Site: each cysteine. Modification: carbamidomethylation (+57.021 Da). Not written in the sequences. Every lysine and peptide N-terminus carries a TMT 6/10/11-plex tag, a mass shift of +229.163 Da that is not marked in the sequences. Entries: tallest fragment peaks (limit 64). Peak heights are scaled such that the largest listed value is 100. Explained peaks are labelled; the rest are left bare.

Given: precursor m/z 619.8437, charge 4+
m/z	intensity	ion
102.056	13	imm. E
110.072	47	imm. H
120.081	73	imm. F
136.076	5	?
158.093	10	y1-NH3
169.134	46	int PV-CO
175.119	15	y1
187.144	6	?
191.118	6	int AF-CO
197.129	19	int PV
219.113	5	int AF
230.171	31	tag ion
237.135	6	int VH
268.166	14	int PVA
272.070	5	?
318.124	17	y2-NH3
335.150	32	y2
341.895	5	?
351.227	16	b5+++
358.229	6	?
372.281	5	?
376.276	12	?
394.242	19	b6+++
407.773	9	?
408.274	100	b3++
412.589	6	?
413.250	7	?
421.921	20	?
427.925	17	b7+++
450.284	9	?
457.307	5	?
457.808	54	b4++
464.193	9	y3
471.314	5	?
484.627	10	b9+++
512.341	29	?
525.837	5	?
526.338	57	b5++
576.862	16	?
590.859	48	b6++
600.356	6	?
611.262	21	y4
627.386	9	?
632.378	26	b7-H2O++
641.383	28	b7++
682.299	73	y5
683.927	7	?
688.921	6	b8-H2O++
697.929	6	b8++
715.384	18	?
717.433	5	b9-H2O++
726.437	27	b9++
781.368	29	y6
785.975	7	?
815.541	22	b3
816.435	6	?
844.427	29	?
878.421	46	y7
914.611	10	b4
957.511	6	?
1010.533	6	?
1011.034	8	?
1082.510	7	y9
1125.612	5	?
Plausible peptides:
  LKDVHETLGFPVAFECR: 0.99
Modified residues: only the fixed ones
Formula: C107[13C]8H180N26[15N]2O30S
Precursor error: +4.3 ppm
Share of listed intensity explained: 79%
Bond coverage: 14 of 16
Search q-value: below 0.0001
Protein match: Titin (Ttn, A2ASS6)
Location: 8010-8026
Organism: Mus musculus
Order taken from the database: L1-D3

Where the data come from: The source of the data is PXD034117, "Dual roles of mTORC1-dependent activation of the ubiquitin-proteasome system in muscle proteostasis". Derived from Mus musculus. Sample conditions: material: skeletal muscle. Enzymatic digestion was performed using trypsin. The mass spectrometer was Q Exactive HF.